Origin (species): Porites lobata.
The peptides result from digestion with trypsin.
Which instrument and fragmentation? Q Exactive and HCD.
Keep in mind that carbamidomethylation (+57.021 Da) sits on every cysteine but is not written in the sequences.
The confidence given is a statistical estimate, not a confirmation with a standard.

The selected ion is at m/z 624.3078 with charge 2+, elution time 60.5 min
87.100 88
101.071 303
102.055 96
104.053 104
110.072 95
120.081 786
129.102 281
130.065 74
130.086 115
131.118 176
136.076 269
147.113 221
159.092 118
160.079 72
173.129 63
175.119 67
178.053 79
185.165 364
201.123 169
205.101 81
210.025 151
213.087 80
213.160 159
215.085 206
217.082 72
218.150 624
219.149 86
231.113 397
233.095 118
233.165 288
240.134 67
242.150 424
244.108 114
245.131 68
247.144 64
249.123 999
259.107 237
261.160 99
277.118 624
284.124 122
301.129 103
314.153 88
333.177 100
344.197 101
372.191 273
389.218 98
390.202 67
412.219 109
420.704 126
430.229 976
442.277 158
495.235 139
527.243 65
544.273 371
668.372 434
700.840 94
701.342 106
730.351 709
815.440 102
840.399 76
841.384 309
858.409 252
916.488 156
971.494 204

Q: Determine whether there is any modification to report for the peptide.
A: The answer is no.

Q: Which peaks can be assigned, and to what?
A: y1 (147.113), y2 (218.150), y3 (333.177), y4 (430.229), y5 (544.273), y6 (730.351), y7 (858.409), y8 (971.494), b2 (277.118), b3 (390.202), y1-H2O (129.102), y1-NH3 (130.086), y2-NH3 (201.123), y4-H2O (412.219), y5-NH3 (527.243), y7-H2O (840.399), y7-NH3 (841.384), y7-H2O²⁺ (420.704), b2-H2O (259.107), b3-H2O (372.191), a1 (102.055), a2 (249.123), int PD (213.087), int FL-CO (233.165), int LQ (242.150), int FL (261.160), int PDA (284.124), int WN (301.129), int FLQ (389.218), Q immonium (101.071), F immonium (120.081), W immonium (159.092)

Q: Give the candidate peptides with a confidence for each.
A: EFLQWNPDAK
Posterior probability: 99%
Other possibilities: none close